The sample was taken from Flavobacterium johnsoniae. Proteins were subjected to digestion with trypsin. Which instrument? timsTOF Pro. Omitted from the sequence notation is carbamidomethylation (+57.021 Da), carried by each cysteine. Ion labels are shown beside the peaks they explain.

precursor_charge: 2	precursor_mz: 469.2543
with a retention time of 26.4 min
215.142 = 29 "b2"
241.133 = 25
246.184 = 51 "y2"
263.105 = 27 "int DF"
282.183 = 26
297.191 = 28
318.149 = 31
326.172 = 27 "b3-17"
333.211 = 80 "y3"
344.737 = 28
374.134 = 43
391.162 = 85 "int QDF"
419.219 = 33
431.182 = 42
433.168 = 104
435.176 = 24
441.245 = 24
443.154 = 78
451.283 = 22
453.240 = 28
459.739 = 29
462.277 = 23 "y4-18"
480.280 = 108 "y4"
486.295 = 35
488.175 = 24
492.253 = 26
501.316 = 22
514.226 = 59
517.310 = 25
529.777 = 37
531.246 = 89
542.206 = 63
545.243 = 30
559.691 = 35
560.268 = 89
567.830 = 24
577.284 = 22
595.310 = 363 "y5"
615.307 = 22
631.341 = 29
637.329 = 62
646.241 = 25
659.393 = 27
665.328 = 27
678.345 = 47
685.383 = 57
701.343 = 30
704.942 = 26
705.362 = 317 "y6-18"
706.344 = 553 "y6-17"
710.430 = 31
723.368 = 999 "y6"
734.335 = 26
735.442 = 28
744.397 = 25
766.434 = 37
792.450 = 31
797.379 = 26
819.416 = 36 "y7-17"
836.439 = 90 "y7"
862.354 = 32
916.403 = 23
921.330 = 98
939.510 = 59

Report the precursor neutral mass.
M = (m/z − 1.00728) × 2 = 936.494 Da.

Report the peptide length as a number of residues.
8 residues long.

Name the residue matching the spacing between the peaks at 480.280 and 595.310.
It works out to 115.030, which fits aspartate (D) (residue mass 115.027).

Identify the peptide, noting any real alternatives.
TLQDFSVK (99%)

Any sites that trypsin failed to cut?
None.

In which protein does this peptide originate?
Predicted pyrophosphatase or phosphodiesterase, AlkP superfamily (SAMN05444388_102662, A0A1M5JRF8), residues 372 to 379.

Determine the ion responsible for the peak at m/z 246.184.
The ion y2 accounts for m/z 246.184: the last 2 residues (VK), charge 1+.

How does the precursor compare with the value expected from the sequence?
theoretical_mz=469.2531; error=+2.6 ppm.